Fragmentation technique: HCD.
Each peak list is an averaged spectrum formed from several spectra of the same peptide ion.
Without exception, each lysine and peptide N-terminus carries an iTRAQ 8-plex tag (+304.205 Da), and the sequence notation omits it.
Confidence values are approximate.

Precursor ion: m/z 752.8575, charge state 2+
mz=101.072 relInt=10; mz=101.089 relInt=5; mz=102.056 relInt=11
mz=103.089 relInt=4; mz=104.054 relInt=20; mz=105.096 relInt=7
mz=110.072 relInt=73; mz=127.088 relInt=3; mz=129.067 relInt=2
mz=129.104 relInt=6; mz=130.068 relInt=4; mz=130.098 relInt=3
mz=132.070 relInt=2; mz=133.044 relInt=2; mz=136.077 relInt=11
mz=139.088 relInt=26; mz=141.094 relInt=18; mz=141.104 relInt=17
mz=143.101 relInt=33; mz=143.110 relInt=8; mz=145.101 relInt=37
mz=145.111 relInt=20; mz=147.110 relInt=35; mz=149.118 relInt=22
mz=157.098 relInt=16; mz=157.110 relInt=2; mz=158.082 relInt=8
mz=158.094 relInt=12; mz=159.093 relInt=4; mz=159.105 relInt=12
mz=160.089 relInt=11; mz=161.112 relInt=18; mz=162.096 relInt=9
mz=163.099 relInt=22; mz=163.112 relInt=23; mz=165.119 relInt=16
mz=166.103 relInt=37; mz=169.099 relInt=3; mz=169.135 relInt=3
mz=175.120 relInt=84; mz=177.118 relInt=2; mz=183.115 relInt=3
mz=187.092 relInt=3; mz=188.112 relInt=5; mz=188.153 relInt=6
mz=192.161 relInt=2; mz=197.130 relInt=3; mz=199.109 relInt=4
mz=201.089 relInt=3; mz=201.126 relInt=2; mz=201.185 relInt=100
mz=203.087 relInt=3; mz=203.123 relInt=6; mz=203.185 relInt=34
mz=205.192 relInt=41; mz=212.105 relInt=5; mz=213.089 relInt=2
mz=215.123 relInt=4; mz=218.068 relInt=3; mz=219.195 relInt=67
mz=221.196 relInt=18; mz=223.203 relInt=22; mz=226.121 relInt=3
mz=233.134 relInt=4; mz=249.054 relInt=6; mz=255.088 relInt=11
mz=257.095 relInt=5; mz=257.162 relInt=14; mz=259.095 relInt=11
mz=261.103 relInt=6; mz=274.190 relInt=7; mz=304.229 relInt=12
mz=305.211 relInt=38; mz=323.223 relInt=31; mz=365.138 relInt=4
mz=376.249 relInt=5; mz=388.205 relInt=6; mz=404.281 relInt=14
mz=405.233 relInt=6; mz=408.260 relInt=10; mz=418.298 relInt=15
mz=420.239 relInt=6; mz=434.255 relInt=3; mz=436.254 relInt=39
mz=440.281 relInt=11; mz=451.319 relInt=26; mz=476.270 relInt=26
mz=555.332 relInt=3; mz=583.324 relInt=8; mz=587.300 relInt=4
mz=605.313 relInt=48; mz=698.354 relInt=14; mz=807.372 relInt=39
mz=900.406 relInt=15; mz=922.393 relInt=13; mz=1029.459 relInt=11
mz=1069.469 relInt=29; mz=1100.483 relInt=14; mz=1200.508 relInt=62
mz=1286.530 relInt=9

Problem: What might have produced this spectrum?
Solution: MFDSDEAMVR
Posterior probability: 99%
Also possible: none close

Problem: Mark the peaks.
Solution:
102.056: immonium E
104.054: immonium M
157.110: y1-H2O
158.094: y1-NH3
175.120: y1
257.162: y2-NH3
274.190: y2
305.211: whole tag
388.205: y3-NH3
405.233: y3
408.260: a1
436.254: b1
476.270: y4
555.332: a2
583.324: b2
587.300: y5-H2O
605.313: y5
698.354: b3
807.372: y7
900.406: b5
922.393: y8
1029.459: b6
1069.469: y9
1100.483: b7

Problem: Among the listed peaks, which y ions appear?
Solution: y1, y2, y3, y4, y5, y7, y8 and y9.